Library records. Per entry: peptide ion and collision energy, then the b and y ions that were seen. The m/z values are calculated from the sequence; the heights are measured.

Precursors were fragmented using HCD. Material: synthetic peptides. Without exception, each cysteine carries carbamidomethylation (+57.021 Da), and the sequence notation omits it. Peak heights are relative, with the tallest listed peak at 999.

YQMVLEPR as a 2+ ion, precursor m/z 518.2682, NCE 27
Ion at 272.172, int. 210 [y2];
Ion at 292.129, int. 539 [b2];
Ion at 401.214, int. 80 [y3];
Ion at 423.170, int. 110 [b3];
Ion at 436.737, int. 20 [y7 2+];
Ion at 514.298, int. 250 [y4];
Ion at 522.238, int. 20 [b4];
Ion at 613.367, int. 280 [y5];
Ion at 744.407, int. 999 [y6];
Ion at 872.466, int. 40 [y7]

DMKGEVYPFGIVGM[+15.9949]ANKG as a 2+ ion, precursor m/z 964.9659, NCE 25
Ion at 204.134, int. 79 [y2];
Ion at 318.177, int. 79 [y3];
Ion at 375.170, int. 79 [b3];
Ion at 389.214, int. 79 [y4];
Ion at 432.191, int. 79 [b4];
Ion at 536.250, int. 26 [y5];
Ion at 561.234, int. 315 [b5];
Ion at 593.271, int. 315 [y6];
Ion at 660.302, int. 526 [b6];
Ion at 692.340, int. 237 [y7];
Ion at 806.381, int. 26 [b15 2+];
Ion at 823.365, int. 789 [b7];
Ion at 841.932, int. 368 [y16 2+];
Ion at 862.445, int. 131 [y9];
Ion at 907.452, int. 552 [y17 2+];
Ion at 927.450, int. 105 [b17 2+];
Ion at 1009.514, int. 53 [y10];
Ion at 1067.487, int. 79 [b9];
Ion at 1106.566, int. 999 [y11];
Ion at 1237.592, int. 105 [b11];
Ion at 1269.630, int. 368 [y12];
Ion at 1336.661, int. 79 [b12];
Ion at 1368.698, int. 105 [y13];
Ion at 1554.762, int. 53 [y15]

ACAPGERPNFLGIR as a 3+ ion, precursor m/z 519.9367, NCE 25
Ion at 232.075, int. 150 [b2];
Ion at 303.112, int. 70 [b3];
Ion at 579.823, int. 30 [y10 2+];
Ion at 628.349, int. 999 [y11 2+];
Ion at 663.867, int. 609 [y12 2+];
Ion at 743.883, int. 20 [y13 2+]